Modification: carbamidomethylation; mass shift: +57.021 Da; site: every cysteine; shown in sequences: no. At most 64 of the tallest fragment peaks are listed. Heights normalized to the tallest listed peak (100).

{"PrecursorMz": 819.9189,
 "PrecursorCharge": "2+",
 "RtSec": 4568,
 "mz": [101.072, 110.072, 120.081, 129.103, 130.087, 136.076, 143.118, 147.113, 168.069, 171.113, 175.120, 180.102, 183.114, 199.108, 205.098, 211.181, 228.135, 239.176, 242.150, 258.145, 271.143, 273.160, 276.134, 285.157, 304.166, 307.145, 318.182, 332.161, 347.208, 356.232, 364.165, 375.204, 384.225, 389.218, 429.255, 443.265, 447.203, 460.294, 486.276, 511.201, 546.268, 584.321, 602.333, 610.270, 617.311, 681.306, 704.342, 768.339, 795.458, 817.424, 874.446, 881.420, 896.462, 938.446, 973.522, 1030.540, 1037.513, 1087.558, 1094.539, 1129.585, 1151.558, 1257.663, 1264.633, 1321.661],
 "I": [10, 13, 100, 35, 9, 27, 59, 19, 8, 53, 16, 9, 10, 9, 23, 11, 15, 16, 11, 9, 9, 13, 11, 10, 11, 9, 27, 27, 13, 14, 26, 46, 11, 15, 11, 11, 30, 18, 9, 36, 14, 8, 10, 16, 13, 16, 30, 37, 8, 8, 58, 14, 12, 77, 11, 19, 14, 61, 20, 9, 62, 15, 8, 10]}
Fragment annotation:
- 147.113: y1 +K
- 307.145: y2 +C
- 364.165: y3 +G
- 511.201: y4 +M(+15.99)
- 610.270: y5 +V
- 681.306: y6 +A
- 768.339: y7 +S
- 881.420: y8 +L
- 938.446: y9 +G
- 1037.513: y10 +V
- 1094.539: y11 +G
- 1151.558: y12 +G
- 1264.633: y13 +L
- 1321.661: y14 +G
- 171.113: b2 +AV
- 318.182: b3 +F
- 375.204: b4 +G
- 602.333: b7 +LGG
- 129.103: y1-H2O
- 130.087: y1-NH3
- 447.203: y4-CH4SO
- 546.268: y5-CH4SO
- 617.311: y6-CH4SO
- 704.342: y7-CH4SO
- 817.424: y8-CH4SO
- 874.446: y9-CH4SO
- 973.522: y10-CH4SO
- 1030.540: y11-CH4SO
- 1087.558: y12-CH4SO
- 584.321: b7-H2O
- 1257.663: b14-H2O
- 143.118: a2
- 347.208: a4
- 205.098: int(FG)
- 228.135: int(GLG)
- 258.145: int(GLS)
- 271.143: int(GGVG)
- 285.157: int(GLGG)
- 304.166: int(VFG)
- 120.081: imm. F
Best candidate: AVFGLGGVGLSAVM(+15.99)GCK [very high, 99%]
PTMs: oxidation on M14
Chemical formula: C71H119N19O21S2
Precursor mass error: -2.2 ppm
Measured neutral mass: 1637.823 Da

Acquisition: The sample is from Homo sapiens. Sample conditions: material: liver tissue; method: LC-MS/MS, Q Exactive HF. Fragmentation method: HCD.